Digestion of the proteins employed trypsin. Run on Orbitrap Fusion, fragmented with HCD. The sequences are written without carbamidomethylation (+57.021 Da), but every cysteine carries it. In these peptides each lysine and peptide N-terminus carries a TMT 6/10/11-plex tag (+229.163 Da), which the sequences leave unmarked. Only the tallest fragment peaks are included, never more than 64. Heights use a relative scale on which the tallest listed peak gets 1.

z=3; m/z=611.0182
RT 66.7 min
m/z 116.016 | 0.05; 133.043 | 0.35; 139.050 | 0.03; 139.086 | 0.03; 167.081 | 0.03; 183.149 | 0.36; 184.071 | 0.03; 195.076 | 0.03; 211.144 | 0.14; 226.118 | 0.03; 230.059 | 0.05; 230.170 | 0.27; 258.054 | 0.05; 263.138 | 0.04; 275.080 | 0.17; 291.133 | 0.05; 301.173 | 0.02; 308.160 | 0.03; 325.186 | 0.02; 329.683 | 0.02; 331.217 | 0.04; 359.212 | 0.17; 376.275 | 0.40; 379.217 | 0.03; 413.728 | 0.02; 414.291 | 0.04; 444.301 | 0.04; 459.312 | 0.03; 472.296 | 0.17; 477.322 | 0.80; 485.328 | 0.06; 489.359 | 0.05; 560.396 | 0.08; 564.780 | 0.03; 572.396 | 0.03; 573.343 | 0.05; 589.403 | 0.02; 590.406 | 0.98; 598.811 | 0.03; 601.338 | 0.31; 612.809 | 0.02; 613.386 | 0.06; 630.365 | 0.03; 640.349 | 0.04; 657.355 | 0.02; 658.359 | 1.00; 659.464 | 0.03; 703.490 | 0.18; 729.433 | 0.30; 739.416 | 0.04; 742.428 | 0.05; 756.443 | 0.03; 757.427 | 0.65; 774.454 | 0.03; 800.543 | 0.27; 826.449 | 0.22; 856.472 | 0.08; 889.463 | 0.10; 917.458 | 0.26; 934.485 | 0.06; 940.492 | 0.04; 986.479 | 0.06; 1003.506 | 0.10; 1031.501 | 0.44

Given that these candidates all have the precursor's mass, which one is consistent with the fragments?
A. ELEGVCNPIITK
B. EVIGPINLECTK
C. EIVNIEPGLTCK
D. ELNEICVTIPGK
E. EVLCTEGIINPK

ELEGVCNPIITK (A).

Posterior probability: 0.99
Peak annotations: {"y1": 376.275, "y2": 477.322, "y3": 590.406, "y4": 703.490, "y5": 800.543, "b1": 359.212, "b2": 472.296, "b3": 601.338, "b4": 658.359, "b5": 757.427, "b6": 917.458, "b7": 1031.501, "y2-18": 459.312, "y3-18": 572.396, "b4-18": 640.349, "b5-18": 739.416, "a1": 331.217, "a2": 444.301, "a3": 573.343, "a4": 630.365, "a5": 729.433, "a6": 889.463, "a7": 1003.506, "internal-PI-28": 183.149, "internal-PI": 211.144, "internal-CN": 275.080, "internal-NPI": 325.186, "immonium C(cam)": 133.043, "intact tag": 230.170}